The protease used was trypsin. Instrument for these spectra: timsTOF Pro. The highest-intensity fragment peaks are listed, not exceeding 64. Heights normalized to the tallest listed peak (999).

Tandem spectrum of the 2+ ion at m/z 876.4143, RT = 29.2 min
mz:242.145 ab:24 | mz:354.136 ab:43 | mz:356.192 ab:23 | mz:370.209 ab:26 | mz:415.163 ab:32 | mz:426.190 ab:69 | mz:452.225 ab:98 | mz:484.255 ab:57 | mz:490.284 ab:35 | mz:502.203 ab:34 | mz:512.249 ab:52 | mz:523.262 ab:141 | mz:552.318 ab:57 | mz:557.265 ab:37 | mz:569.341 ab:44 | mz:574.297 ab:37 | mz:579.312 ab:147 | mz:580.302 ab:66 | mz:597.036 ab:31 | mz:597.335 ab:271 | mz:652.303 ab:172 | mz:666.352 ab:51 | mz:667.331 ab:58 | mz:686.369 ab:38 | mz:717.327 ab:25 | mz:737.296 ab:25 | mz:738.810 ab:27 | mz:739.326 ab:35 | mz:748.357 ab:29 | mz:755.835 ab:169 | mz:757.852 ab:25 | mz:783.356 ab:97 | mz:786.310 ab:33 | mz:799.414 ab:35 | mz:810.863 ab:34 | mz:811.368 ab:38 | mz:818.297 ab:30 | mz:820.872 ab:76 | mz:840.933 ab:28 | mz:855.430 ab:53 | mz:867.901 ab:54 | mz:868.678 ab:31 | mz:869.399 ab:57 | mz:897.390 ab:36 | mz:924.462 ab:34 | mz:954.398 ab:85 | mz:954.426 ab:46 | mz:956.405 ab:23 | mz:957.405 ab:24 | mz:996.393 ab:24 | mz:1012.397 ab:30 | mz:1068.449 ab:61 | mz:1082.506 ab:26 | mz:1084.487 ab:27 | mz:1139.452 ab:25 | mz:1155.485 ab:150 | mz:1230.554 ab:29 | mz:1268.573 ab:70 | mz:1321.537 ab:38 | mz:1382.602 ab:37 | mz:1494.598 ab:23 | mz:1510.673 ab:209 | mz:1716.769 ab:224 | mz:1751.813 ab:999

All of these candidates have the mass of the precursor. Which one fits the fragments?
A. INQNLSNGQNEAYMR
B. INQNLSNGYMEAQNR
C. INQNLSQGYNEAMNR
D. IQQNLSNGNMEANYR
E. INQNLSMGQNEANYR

Option D, IQQNLSNGNMEANYR.

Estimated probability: 99%
Ions assigned:
int. QNL: 356.192
b3: 370.209
y3: 452.225
b4: 484.255
y4: 523.262
a5: 569.341
b5-NH3: 580.302
b5: 597.335
y5: 652.303
b6-H2O: 666.352
b6-NH3: 667.331
y13^2: 755.835
y6: 783.356
y14-H2O^2: 810.863
y14-NH3^2: 811.368
b8: 855.430
p-NH3^2: 867.901
y7: 897.390
y8: 954.398
y9: 1068.449
b10-H2O: 1082.506
y10: 1155.485
y11: 1268.573
y12: 1382.602
y13: 1510.673
p: 1751.813